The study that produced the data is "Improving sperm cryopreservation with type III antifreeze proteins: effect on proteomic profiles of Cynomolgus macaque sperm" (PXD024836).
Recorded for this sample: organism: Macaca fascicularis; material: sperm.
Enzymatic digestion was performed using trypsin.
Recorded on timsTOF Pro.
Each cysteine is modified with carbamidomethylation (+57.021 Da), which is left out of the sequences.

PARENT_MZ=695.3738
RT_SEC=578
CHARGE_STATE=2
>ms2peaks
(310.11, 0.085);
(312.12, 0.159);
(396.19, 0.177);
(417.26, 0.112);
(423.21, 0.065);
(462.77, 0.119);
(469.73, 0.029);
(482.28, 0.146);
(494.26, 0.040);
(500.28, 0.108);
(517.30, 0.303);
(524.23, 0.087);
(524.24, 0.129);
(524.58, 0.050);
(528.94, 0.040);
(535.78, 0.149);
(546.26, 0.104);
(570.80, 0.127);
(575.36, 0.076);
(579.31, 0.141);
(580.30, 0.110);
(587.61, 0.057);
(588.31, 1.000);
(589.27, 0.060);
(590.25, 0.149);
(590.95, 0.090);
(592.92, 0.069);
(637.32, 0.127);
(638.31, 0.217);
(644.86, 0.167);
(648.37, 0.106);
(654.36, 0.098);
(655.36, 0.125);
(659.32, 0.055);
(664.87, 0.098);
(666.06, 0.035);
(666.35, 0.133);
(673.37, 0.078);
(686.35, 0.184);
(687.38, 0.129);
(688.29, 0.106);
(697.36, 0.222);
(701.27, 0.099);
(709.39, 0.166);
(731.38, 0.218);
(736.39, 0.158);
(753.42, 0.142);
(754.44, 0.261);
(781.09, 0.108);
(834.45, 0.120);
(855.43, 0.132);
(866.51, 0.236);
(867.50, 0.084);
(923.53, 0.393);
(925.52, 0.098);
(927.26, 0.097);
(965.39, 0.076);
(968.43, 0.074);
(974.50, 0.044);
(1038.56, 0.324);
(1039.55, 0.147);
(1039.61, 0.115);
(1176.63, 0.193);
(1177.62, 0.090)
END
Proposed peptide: TIHDGIVHTIQR (99%)
Modified residues: none
Calculated monoisotopic mass: 1388.7524 Da
Bonds covered: 9 of 11
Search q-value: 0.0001
Precursor neutral mass: 1388.733 Da
Termini: one end was not made by the enzyme
Stretches of unproven order: I10-R12
Assigned peaks:
mz,ion
588.31,y10^2
923.53,y8
1038.56,y9
517.30,y4
866.51,y7
644.86,y11^2
736.39,b7
753.42,y6
579.31,y10-H2O^2
855.43,b8-H2O
524.24,b5
637.32,b6
500.28,y4-NH3
654.36,y5
310.11,internal HDG
974.50,b9